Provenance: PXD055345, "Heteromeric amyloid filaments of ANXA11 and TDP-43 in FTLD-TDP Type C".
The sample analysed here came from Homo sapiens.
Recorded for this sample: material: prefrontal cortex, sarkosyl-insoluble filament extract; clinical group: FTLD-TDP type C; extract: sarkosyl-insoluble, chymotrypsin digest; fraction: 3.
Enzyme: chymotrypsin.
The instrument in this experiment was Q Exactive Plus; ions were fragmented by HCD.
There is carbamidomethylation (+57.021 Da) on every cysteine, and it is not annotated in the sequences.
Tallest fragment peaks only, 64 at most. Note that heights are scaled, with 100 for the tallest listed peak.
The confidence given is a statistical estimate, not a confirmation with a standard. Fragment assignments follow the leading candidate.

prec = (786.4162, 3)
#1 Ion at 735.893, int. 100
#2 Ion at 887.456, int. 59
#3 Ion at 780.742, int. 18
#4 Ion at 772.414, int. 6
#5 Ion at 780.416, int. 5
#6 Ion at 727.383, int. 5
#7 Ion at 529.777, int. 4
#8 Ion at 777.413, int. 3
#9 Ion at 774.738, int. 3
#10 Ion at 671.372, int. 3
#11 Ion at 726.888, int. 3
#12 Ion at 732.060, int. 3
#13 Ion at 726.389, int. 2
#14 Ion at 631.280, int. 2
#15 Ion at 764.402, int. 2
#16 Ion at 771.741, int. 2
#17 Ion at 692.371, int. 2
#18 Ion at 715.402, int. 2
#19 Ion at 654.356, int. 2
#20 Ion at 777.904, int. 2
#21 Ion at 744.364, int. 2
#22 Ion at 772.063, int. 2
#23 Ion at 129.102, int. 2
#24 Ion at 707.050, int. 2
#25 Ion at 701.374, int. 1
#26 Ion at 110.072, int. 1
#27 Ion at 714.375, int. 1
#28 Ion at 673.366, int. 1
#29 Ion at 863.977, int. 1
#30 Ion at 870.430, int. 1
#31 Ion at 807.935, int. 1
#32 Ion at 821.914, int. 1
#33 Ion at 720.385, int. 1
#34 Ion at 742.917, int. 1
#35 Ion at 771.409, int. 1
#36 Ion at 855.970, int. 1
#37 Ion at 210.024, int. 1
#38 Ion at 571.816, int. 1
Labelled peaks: 735.893 y13++; 887.456 b8; 780.742 p-NH3+++; 780.416 p-H2O+++; 727.383 y13-NH3++; 726.888 y13-H2O++; 631.280 y6; 715.402 b6; 744.364 y7; 110.072 imm. H; 863.977 b15++; 870.430 b8-NH3; 821.914 y15++; 742.917 b13++; 571.816 b10++
Interpretation: SLKTREGN[+0.9840]VRVSRELPGHTGY
Confidence: fairly high
PTMs: deamidation on N8; Molecular formula: C100H165N33O33; Calculated monoisotopic mass: 2356.2248 Da; Precursor mass error: +0.9 ppm; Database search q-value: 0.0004; From protein: Guanine nucleotide-binding protein G(I)/G(S)/G(T) subunit beta-2 (GNB2, P62879); Position in protein: 125-145